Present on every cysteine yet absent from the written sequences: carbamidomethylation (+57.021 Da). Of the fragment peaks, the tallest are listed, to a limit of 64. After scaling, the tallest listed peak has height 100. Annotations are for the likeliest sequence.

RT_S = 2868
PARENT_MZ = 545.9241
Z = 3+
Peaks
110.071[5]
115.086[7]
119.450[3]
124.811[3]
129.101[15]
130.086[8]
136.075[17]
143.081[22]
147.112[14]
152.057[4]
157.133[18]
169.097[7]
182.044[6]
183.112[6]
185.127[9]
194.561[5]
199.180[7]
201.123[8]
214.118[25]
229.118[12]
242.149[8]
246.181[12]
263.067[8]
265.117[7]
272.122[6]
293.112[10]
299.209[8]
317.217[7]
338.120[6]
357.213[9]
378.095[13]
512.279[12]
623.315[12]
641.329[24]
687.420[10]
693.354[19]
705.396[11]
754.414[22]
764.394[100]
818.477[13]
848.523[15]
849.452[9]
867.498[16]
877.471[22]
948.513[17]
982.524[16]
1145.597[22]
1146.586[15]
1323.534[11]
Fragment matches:
- y1 +K, 147.112
- y2 +V, 246.181
- y4 +HE, 512.279
- y5 +E, 641.329
- y6 +I, 754.414
- y7 +L, 867.498
- y8 +D, 982.524
- y9 +Y, 1145.597
- b2 +LD, 229.118
- y1-H2O, 129.101
- y1-NH3, 130.086
- y3-H2O, 357.213
- y5-H2O, 623.315
- a2, 201.123
- internal DDM(+15.99), 378.095
- imm(H), 110.071
- imm(Y), 136.075
Best candidate: LDDM(+15.99)YDLIEHEVK
ID confidence: confident, 99%
Alternatives: none close
Modifications: oxidation on M4 | Chemical formula: C71H110N16O26S | Theoretical neutral mass: 1634.7498 Da | Error: +0.4 ppm | Explained intensity: 36% | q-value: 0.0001 | From protein: Septation ring formation regulator EzrA (ezrA, P64002) | Position in protein: 291-303 | Organism: Staphylococcus aureus | Order not shown by the fragments: L1-D2, D3-M4, H10-E11
Probable second peptide in the scan: AAALANFDLGK [z=2] - b2 143.081, b3 214.118, y3 317.217, y6 693.354, y7 764.394, y9 948.513

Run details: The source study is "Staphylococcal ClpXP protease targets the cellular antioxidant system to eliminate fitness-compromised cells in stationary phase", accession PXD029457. Source organism: Staphylococcus aureus. Enzyme: trypsin. Mass spectrometer used: Orbitrap Fusion Lumos.